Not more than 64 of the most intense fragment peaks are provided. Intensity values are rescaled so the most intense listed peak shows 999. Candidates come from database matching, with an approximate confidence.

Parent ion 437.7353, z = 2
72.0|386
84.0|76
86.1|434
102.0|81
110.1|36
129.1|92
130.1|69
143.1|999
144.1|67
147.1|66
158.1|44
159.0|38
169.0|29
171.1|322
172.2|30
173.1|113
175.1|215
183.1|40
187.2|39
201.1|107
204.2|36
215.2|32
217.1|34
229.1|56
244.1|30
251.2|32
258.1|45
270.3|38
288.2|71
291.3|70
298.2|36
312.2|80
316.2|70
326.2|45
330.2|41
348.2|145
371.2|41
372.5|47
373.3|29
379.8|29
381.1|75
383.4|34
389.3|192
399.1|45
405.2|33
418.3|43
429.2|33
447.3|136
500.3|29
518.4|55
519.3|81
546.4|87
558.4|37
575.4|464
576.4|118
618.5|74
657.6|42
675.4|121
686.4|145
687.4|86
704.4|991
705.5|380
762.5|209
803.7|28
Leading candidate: AVEGETLR
Estimated confidence: 99%
Mods: none; Chemical formula: C36H63N11O14; Explained intensity: 62%; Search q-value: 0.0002; Species: Toxoplasma gondii; Neutral mass: 873.456 Da; Stretches of unproven order: A1-V2
Fragment assignments:
72.0|386 imm(V)
84.0|76 ?
86.1|434 imm(L/I)
102.0|81 ?
110.1|36 ?
129.1|92 ?
130.1|69 ?
143.1|999 a2
144.1|67 ?
147.1|66 ?
158.1|44 ?
159.0|38 ?
169.0|29 ?
171.1|322 b2
172.2|30 ?
173.1|113 ?
175.1|215 y1
183.1|40 ?
187.2|39 ?
201.1|107 ?
204.2|36 ?
215.2|32 ?
217.1|34 ?
229.1|56 ?
244.1|30 ?
251.2|32 ?
258.1|45 ?
270.3|38 y2-H2O
288.2|71 y2
291.3|70 ?
298.2|36 ?
312.2|80 ?
316.2|70 ?
326.2|45 ?
330.2|41 ?
348.2|145 ?
371.2|41 ?
372.5|47 ?
373.3|29 ?
379.8|29 ?
381.1|75 ?
383.4|34 ?
389.3|192 y3
399.1|45 ?
405.2|33 ?
418.3|43 ?
429.2|33 ?
447.3|136 ?
500.3|29 y4-H2O
518.4|55 y4
519.3|81 ?
546.4|87 ?
558.4|37 y5-NH3
575.4|464 y5
576.4|118 y5 13C
618.5|74 ?
657.6|42 ?
675.4|121 ?
686.4|145 y6-H2O
687.4|86 ?
704.4|991 y6
705.5|380 y6 13C
762.5|209 ?
803.7|28 ?

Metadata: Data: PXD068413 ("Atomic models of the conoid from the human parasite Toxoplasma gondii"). The biological source of the sample is Toxoplasma gondii. Cleaved with trypsin. The instrument was Orbitrap Eclipse. MS2 resolution: low (0.5 m/z tolerance).